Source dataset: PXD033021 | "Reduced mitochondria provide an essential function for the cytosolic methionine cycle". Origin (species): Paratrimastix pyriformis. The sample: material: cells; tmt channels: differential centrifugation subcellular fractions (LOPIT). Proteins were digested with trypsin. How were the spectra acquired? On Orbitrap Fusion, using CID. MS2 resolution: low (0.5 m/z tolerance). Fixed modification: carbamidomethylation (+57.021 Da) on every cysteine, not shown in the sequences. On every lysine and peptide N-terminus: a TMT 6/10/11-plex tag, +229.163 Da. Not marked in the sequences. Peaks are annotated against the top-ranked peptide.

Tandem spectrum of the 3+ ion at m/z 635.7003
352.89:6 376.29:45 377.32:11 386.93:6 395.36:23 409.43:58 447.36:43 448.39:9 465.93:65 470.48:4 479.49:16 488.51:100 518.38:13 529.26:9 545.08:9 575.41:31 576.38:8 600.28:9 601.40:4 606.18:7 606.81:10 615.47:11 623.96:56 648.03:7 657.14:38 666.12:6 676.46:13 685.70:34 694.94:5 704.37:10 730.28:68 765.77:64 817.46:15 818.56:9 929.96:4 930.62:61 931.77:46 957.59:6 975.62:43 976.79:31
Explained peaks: 376.29 y1 +K, 447.36 y2 +A, 518.38 y3 +A, 575.41 y4 +G, 676.46 y5 +T, 975.62 y8 +PTT, 488.51 y8 2+, 545.08 y9 2+ +I, 704.37 b5, 352.89 b5 2+, 817.46 b6 +I, 930.62 b7 +I, 465.93 b7 2+, 615.47 b10 2+ +PTT, 666.12 b11 2+ +T, 730.28 b13 2+ +GA, 765.77 b14 2+ +A, 957.59 y8-H2O, 479.49 y8-H2O 2+, 657.14 b11-H2O 2+, 377.32 y1 isotope, 448.39 y2 isotope, 576.38 y4 isotope, 818.56 b6 isotope, 931.77 b7 isotope, 976.79 y8 isotope
Top hit: AAAM(+15.99)NIIPTTTGAAK, probability 0.99
Share of listed intensity explained: 77%; Cleavages seen: 8 of 14; Observed mass: 1904.079 Da; Residues whose order the peaks leave open: A1-N5, P8-T10